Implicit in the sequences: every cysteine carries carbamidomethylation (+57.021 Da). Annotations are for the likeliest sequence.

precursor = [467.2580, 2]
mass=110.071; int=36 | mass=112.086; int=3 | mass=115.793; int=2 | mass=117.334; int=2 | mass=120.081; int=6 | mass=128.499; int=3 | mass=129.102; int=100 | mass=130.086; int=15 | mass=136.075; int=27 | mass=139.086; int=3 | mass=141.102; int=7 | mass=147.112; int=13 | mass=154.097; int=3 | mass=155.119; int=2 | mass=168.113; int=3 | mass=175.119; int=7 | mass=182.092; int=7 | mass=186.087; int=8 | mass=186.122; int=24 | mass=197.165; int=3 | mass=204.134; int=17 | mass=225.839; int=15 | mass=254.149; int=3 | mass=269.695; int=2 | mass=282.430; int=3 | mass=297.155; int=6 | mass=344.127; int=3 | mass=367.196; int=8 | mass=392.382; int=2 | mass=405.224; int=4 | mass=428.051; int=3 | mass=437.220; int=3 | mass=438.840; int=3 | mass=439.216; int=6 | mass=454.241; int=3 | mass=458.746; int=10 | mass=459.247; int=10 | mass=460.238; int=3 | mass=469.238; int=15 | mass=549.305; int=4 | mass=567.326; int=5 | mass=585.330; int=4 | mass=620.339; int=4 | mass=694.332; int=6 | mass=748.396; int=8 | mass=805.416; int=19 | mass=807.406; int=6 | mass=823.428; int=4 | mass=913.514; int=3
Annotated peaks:
m/z 129.102: y1-H2O
m/z 130.086: y1-NH3
m/z 136.075: imm(Y)
m/z 147.112: y1
m/z 168.113: b2-H2O
m/z 186.122: b2
m/z 204.134: y2
m/z 254.149: int AS(-18.01)L
m/z 297.155: b3-NH3
m/z 367.196: y3
m/z 454.241: b5
m/z 458.746: parent-NH3^2
m/z 459.247: parent-NH3^2+i
m/z 549.305: y5
m/z 567.326: b6
m/z 620.339: y6
m/z 748.396: y7
m/z 805.416: y8
Call: KGQAS(-18.01)LYGK (90%)
Modifications: dehydration on S5
Chemical formula: C42H68N12O12
Monoisotopic mass: 932.5080 Da
Intensity explained: 61%
Cleavages seen: 8 of 8
Source protein: SWI/SNF complex subunit SMARCC1 (SMARCC1, Q92922)
Observed mass: 932.501 Da

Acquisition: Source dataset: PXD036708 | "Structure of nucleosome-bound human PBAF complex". Biological source: Homo sapiens. Experimental condition: strain: Expi293F; material: purified recombinant PBAF complex bound to acetylated nucleosome; treatment: DSS cross-linking with ADP-BeF3. Cleaved with trypsin. Fragment spectra were generated by HCD and measured on Q Exactive.